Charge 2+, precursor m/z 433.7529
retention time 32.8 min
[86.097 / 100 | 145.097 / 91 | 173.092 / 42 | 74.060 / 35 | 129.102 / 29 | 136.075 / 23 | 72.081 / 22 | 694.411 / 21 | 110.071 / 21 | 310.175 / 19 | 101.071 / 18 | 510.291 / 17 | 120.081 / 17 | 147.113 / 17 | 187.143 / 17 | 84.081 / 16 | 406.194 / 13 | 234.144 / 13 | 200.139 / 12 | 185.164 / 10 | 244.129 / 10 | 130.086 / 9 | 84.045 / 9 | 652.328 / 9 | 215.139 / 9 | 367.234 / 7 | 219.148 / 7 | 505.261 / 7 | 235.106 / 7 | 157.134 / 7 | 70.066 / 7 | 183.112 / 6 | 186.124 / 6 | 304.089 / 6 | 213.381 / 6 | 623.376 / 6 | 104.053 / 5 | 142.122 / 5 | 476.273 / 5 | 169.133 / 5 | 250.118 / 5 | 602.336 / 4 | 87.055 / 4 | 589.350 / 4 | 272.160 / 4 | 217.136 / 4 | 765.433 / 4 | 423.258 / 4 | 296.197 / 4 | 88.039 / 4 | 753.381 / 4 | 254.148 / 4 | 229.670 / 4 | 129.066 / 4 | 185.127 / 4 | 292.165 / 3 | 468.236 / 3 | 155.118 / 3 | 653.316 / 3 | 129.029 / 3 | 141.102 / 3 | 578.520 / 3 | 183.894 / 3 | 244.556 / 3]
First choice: TAAISLYK
Match confidence: 99%
Close rivals: none found
Modified residues: none
Molecular formula: C40H67N9O12
Precursor error: +0.4 ppm
Matched intensity: 59%
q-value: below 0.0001
Order not fixed by the main ion series: T1-A2
Fragment matches:
- imm(L/I), 86.097
- a2, 145.097
- b2, 173.092
- a1, 74.060
- y1-H2O, 129.102
- imm(Y), 136.075
- y6, 694.411
- y2, 310.175
- y4, 510.291
- y1, 147.113
- imm(K-NH3), 84.081
- b3, 244.129
- y1-NH3, 130.086
- internal AI-CO, 157.134
- y5, 623.376
- internal AIS, 272.160
- y3, 423.258
- internal AIS-H2O, 254.148
- internal AI, 185.127
- y2-H2O, 292.165

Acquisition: The biological source of the sample is Maribacter sp. MAR_2009_72. Experimental condition: strain: MAR_2009_72 (DSM 29384); material: cells; medium: HaHa_100V with 0.3 g/L casamino acids; treatment: galactose; dose: 2 g/L; time: harvest at OD600 0.25. Cleavage enzyme: trypsin. The instrument was Q Exactive HF, and the fragmentation method was HCD.